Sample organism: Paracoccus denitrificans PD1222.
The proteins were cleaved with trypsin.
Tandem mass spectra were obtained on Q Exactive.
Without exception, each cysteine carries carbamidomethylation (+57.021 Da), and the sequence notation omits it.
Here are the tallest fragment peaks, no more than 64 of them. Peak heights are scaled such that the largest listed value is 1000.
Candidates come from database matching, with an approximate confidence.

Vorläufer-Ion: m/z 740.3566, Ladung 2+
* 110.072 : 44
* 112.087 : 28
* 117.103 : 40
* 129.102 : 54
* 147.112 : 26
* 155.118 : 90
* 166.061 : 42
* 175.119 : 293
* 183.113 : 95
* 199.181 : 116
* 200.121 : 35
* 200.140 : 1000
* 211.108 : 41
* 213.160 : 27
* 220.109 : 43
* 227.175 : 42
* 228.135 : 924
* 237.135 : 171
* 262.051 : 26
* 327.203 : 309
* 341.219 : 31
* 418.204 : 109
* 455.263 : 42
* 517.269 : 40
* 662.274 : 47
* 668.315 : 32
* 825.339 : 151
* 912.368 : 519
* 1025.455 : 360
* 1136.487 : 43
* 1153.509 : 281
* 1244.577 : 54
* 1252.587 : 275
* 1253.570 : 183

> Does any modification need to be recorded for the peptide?
Negative.

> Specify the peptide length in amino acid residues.
Its length is 12 residues.

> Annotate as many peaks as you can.
m/z 112.087: immonium R-NH3
m/z 175.119: y_1
m/z 200.140: a_2
m/z 211.108: b_2-NH3
m/z 213.160: internal IV
m/z 228.135: b_2
m/z 327.203: b_3
m/z 341.219: internal IVQ
m/z 418.204: y_3
m/z 455.263: b_4
m/z 662.274: y_5
m/z 825.339: y_6
m/z 912.368: y_7
m/z 1025.455: y_8
m/z 1136.487: y_9-NH3
m/z 1153.509: y_9
m/z 1252.587: y_10

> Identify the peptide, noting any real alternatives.
NIVQISYEDQDR
Estimated probability: 99%
Competing matches: none close